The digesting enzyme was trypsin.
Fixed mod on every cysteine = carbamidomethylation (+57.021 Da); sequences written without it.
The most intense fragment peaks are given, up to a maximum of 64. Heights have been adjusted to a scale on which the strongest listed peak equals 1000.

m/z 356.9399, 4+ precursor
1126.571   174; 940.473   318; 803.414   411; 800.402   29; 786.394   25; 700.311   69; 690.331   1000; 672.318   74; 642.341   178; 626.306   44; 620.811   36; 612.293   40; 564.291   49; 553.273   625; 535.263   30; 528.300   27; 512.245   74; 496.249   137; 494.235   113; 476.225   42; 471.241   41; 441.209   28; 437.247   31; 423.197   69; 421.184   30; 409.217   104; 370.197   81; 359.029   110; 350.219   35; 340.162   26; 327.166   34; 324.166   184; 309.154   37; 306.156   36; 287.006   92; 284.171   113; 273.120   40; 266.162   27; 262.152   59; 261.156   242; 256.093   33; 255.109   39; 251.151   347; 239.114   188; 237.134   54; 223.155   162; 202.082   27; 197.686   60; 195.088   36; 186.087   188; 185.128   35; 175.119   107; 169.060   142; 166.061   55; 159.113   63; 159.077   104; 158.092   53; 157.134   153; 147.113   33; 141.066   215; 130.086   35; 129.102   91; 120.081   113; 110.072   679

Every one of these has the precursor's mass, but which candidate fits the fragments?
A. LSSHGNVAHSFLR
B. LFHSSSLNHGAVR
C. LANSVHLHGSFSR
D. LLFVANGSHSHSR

C = LANSVHLHGSFSR. Matched b and y ions per candidate: 1 for A, 3 for B, 11 for C and 3 for D.

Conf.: 0.99
What each peak is: y6 = 690.331 | immonium H = 110.072 | y5 = 553.273 | y7 = 803.414 | internal-HL = 251.151 | y8 = 940.473 | internal-AN = 186.087 | internal-SVH = 324.166 | y10 = 1126.571 | internal-HL-28 = 223.155 | a2 = 157.134 | y4 = 496.249 | immonium F = 120.081 | y1 = 175.119 | y3 = 409.217 | y6-18 = 672.318 | y2 = 262.152 | internal-VH = 237.134 | y1-17 = 158.092 | internal-ANS = 273.120 | y11-17^2+ = 612.293 | internal-ANS-18 = 255.109 | y11^2+ = 620.811 | internal-SVH-18 = 306.156 | internal-HG = 195.088 | internal-VHL = 350.219 | b2 = 185.128 | internal-SVHL = 437.247 | y5-18 = 535.263 | internal-NS = 202.082 | y7-17 = 786.394
Likely also present: THTTAISANMLHK (4+), giving y1 = 147.113 | b2 = 239.114 | y2 = 284.171 | b3 = 340.162 | b4 = 441.209 | b5 = 512.245 | y5 = 642.341 | y7 = 800.402